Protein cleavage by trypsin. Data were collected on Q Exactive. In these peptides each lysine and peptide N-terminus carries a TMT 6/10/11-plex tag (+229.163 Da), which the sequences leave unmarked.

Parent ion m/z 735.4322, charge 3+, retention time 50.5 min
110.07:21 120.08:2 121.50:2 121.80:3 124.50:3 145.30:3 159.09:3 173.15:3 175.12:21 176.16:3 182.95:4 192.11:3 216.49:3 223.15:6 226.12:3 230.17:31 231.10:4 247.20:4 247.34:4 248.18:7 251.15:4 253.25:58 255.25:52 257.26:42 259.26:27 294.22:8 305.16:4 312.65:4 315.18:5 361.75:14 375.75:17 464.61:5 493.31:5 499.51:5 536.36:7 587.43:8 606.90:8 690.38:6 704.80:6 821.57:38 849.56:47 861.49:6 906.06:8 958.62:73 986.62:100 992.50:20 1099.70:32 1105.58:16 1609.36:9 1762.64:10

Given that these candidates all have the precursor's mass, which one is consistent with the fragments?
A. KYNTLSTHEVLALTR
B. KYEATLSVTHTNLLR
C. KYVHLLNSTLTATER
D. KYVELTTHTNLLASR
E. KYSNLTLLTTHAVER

Final answer: C, KYVHLLNSTLTATER. How many b and y ions does each candidate match? 4 for A, 4 for B, 11 for C, 5 for D and 4 for E.

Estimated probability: 0.99
Peak identities:
986.62  b4
958.62  a4
849.56  b3
821.57  a3
1099.70  b5
230.17  cleaved tag
110.07  Imm-H
175.12  y1
992.50  y9
375.75  b2 2+
1105.58  y10
587.43  b1
294.22  b1 2+
606.90  b6 2+
690.38  y6
223.15  HL-CO internal
231.10  TE internal
251.15  HL internal